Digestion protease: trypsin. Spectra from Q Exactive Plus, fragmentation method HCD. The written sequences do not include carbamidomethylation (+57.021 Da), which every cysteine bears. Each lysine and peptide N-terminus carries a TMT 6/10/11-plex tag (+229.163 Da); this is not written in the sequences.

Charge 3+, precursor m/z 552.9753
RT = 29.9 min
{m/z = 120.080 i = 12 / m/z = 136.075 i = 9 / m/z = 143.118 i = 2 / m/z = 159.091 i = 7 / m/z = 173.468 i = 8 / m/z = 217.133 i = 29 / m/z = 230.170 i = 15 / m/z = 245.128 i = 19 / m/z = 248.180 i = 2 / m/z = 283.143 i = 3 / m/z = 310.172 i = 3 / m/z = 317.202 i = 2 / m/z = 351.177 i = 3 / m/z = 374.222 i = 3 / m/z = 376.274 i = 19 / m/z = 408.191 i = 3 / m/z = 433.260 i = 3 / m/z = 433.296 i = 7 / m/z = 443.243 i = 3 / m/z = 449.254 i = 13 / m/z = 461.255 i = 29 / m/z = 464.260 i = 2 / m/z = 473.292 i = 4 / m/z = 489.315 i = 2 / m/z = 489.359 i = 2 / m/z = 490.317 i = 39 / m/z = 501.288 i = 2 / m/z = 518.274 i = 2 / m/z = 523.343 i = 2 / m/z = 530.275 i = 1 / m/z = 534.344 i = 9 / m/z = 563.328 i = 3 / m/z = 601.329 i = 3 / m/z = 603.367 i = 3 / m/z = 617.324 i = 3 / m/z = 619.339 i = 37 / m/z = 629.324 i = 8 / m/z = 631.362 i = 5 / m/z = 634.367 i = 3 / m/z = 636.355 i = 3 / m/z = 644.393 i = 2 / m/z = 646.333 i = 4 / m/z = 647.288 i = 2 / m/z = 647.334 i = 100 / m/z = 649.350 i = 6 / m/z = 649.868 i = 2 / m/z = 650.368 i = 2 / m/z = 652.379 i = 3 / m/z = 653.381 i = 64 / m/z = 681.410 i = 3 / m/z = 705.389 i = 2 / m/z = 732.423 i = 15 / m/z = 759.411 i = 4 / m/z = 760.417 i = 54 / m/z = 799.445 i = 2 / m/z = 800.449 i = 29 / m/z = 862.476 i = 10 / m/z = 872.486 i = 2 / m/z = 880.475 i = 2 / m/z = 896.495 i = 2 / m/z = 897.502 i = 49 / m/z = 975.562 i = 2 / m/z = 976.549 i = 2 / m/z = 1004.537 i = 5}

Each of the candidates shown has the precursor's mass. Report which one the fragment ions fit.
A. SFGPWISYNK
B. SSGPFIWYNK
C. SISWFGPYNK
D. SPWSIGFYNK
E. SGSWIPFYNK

Option: E; peptide: SGSWIPFYNK.

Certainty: 0.99
Labelled peaks: 120.08 imm(F); 136.08 imm(Y); 159.09 imm(W); 217.13 internal-PF-CO; 230.17 cleaved tag; 245.13 internal-PF; 317.20 b1; 374.22 b2; 376.27 y1; 408.19 internal-PFY; 433.26 a3; 443.24 b3-H2O; 449.25 y5++; 461.26 b3; 473.29 y2-NH3; 490.32 y2; 619.34 a4; 629.32 b4-H2O; 636.36 y3-NH3; 647.33 b4; 653.38 y3; 732.42 a5; 760.42 b5; 800.45 y4; 880.48 y5-NH3; 897.50 y5; 976.55 a7; 1004.54 b7